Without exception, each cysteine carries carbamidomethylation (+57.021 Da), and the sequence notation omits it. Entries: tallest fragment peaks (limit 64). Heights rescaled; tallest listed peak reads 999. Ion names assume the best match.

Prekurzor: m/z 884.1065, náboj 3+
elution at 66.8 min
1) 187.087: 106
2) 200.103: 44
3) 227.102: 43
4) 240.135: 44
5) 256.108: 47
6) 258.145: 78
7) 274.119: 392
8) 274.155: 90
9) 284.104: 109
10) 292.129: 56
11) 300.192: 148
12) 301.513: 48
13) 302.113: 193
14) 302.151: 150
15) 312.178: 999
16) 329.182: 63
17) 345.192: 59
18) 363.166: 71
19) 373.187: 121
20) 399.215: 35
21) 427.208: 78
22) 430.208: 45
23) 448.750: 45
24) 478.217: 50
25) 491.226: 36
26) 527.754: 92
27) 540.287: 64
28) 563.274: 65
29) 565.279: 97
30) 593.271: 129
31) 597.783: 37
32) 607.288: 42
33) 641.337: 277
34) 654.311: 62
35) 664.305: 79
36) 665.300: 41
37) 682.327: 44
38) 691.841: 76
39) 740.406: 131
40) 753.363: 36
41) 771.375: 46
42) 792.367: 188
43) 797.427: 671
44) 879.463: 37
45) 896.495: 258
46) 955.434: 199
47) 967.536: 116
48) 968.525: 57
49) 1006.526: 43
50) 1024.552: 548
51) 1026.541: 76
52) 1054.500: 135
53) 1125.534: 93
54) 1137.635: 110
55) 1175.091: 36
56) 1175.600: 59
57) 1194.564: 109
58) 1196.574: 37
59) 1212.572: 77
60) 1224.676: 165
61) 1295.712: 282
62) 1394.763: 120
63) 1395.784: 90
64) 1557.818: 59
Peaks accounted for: 312.178 y2; 797.427 y7; 1024.552 y10; 274.119 a2; 1295.712 y13; 641.337 y5; 896.495 y8; 302.113 b2; 1224.676 y12; 302.151 PGF internal; 740.406 y6; 593.271 PGFAGY internal; 373.187 PGFA internal; 1394.763 y14; 967.536 y9; 1137.635 y11; 284.104 b2-18; 258.145 VAS internal; 427.208 y3; 363.166 YAQ internal; 540.287 y4; 329.182 ASLG internal; 1175.600 y23(2+) isotope; 1557.818 y15; 292.129 QY internal; 448.750 y8(2+); 430.208 PGFAG internal; 200.103 AQ internal; 240.135 VAS-18 internal; 879.463 y8-17; 1175.091 y23(2+); 399.215 y7(2+)
Call: DWPGFAGYAQYVASLGAVGVTLDHR
Certainty: 99%
Modified residues: none
Formula: C122H176N32O35
Calculated monoisotopic mass: 2649.2976 Da
Precursor error: +0.0 ppm
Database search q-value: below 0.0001
Neutral mass: 2649.298 Da

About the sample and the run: This sample is of Streptomyces peucetius subsp. caesius origin. The digesting enzyme was trypsin. Acquisition: HCD on Q Exactive HF.